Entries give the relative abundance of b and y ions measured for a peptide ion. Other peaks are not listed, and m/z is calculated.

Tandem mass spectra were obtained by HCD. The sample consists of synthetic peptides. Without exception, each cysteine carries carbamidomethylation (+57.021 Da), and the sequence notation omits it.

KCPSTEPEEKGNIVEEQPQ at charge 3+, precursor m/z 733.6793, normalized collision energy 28
(147.076,10) "y(1)"
(244.129,100) "y(2)"
(289.133,7) "b(2)"
(372.188,1) "y(3)"
(574.265,1) "b(5)"
(679.306,2) "b(12)++"
(703.308,9) "b(6)"
(735.848,5) "b(13)++"
(785.383,7) "b(14)++"
(849.904,7) "b(15)++"
(914.425,7) "b(16)++"
(929.403,3) "b(8)"
(978.454,27) "b(17)++"
(1058.446,2) "b(9)"

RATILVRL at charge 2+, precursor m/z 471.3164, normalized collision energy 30
(132.102,20) "y(1)"
(228.146,5) "b(2)"
(278.184,5) "b(5)++"
(288.203,7) "y(2)"
(327.719,3) "b(6)++"
(329.193,4) "b(3)"
(387.271,7) "y(3)"
(393.266,5) "y(7)++"
(405.769,100) "b(7)++"
(442.277,54) "b(4)"
(500.355,14) "y(4)"
(555.361,81) "b(5)"
(613.440,9) "y(5)"
(654.430,51) "b(6)"
(714.487,22) "y(6)"
(785.524,37) "y(7)"

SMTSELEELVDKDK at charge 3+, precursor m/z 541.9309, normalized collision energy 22
(219.080,11) "b(2)"
(320.127,2) "b(3)"
(544.795,1) "y(9)++"
(609.317,2) "y(10)++"
(652.833,12) "y(11)++"
(703.357,100) "y(12)++"
(768.877,3) "y(13)++"

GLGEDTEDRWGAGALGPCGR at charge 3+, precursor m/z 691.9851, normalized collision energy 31
(171.113,21) "b(2)"
(175.119,10) "y(1)"
(228.134,15) "b(3)"
(245.116,3) "y(4)++"
(273.626,5) "y(5)++"
(357.177,9) "b(4)"
(489.224,19) "y(4)"
(546.245,41) "y(5)"
(629.317,18) "y(12)++"
(659.329,24) "y(6)"
(686.831,9) "y(13)++"
(730.366,9) "y(7)"
(751.352,11) "y(14)++"
(787.388,14) "y(8)"
(801.876,41) "y(15)++"
(859.389,49) "y(16)++"
(915.447,11) "y(10)"
(923.910,13) "y(17)++"
(952.421,100) "y(18)++"

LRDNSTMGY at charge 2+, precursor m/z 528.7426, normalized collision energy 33
(182.081,100) "y(1)"
(239.103,84) "y(2)"
(270.192,3) "b(2)"
(370.143,8) "y(3)"
(385.219,4) "b(3)"
(499.262,8) "b(4)"
(586.294,11) "b(5)"
(687.342,59) "b(6)"
(818.383,59) "b(7)"
(875.404,58) "b(8)"

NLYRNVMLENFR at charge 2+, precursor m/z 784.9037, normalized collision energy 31
(175.119,98) "y(1)"
(228.134,68) "b(2)"
(322.187,24) "y(2)"
(380.709,5) "b(6)++"
(391.198,24) "b(3)"
(436.230,100) "y(3)"
(446.229,7) "b(7)++"
(502.771,7) "b(8)++"
(547.299,37) "b(4)"
(565.273,24) "y(4)"
(567.292,9) "b(9)++"
(589.809,16) "y(9)++"
(624.314,6) "b(10)++"
(661.342,24) "b(5)"
(671.340,28) "y(10)++"
(678.357,38) "y(5)"
(697.848,10) "b(11)++"
(727.882,12) "y(11)++"
(760.410,32) "b(6)"
(809.397,91) "y(6)"
(891.451,55) "b(7)"
(908.466,45) "y(7)"
(1004.535,49) "b(8)"
(1022.509,82) "y(8)"
(1133.577,87) "b(9)"
(1178.610,3) "y(9)"
(1247.620,40) "b(10)"
(1394.688,23) "b(11)"

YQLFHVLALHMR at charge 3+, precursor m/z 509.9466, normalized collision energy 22
(175.119,1) "y(1)"
(222.113,2) "y(3)++"
(278.655,2) "y(4)++"
(292.129,32) "b(2)"
(306.159,2) "y(2)"
(370.715,1) "y(6)++"
(394.708,7) "b(6)++"
(405.213,5) "b(3)"
(420.250,4) "y(7)++"
(443.218,7) "y(3)"
(451.250,2) "b(7)++"
(486.769,2) "b(8)++"
(488.779,13) "y(8)++"
(552.282,1) "b(4)"
(556.302,6) "y(4)"
(562.313,20) "y(9)++"
(618.855,100) "y(10)++"
(627.340,14) "y(5)"
(682.885,15) "y(11)++"
(689.341,4) "b(5)"
(740.424,11) "y(6)"
(788.409,1) "b(6)"
(839.492,4) "y(7)"
(972.530,2) "b(8)"

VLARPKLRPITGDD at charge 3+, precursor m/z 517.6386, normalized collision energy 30
(134.045,38) "y(1)"
(213.160,6) "b(2)"
(249.072,13) "y(2)"
(306.093,3) "y(3)"
(407.141,2) "y(4)"
(440.298,1) "b(4)"
(467.819,6) "b(8)++"
(572.888,12) "b(10)++"
(617.278,1) "y(6)"
(623.411,11) "b(11)++"
(634.359,1) "y(11)++"
(651.922,32) "b(12)++"
(669.878,61) "y(12)++"
(709.436,100) "b(13)++"
(726.420,44) "y(13)++"
(773.379,2) "y(7)"
(1111.611,2) "y(10)"

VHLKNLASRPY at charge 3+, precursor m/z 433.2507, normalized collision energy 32
(182.081,11) "y(1)"
(237.135,53) "b(2)"
(279.134,22) "y(2)"
(296.682,5) "b(5)++"
(350.219,16) "b(3)"
(353.224,6) "b(6)++"
(388.742,1) "b(7)++"
(435.235,5) "y(3)"
(474.767,11) "y(8)++"
(478.314,4) "b(4)"
(510.309,2) "b(9)++"
(522.267,100) "y(4)"
(531.309,10) "y(9)++"
(558.835,1) "b(10)++"
(592.357,7) "b(5)"
(593.304,88) "y(5)"
(599.838,30) "y(10)++"
(705.441,1) "b(6)"
(706.388,23) "y(6)"
(820.431,22) "y(7)"
(948.526,6) "y(8)"

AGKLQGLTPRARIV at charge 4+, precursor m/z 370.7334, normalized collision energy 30
(129.066,1) "b(2)"
(257.161,1) "b(3)"
(356.235,4) "y(6)++"
(370.245,13) "b(4)"
(370.896,2) "y(10)+++"
(406.759,4) "y(7)++"
(451.289,7) "y(12)+++"
(463.301,3) "y(8)++"
(470.296,18) "y(13)+++"
(491.811,33) "y(9)++"
(511.809,4) "b(10)++"
(547.327,15) "b(11)++"
(555.841,51) "y(10)++"
(612.383,100) "y(11)++"

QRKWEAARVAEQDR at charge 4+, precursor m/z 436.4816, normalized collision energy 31
(175.119,33) "y(1)"
(285.167,6) "b(2)"
(290.146,6) "y(2)"
(364.696,6) "b(5)++"
(413.262,17) "b(3)"
(418.204,14) "y(3)"
(437.230,28) "y(7)++"
(442.574,3) "b(11)+++"
(472.749,25) "y(8)++"
(508.268,100) "y(9)++"
(523.602,6) "b(13)+++"
(538.953,11) "y(13)+++"
(547.247,8) "y(4)"
(572.789,72) "y(10)++"
(598.836,3) "b(10)++"
(599.341,3) "b(4)"
(618.284,6) "y(5)"
(663.357,6) "b(11)++"
(665.829,8) "y(11)++"
(717.353,3) "y(6)"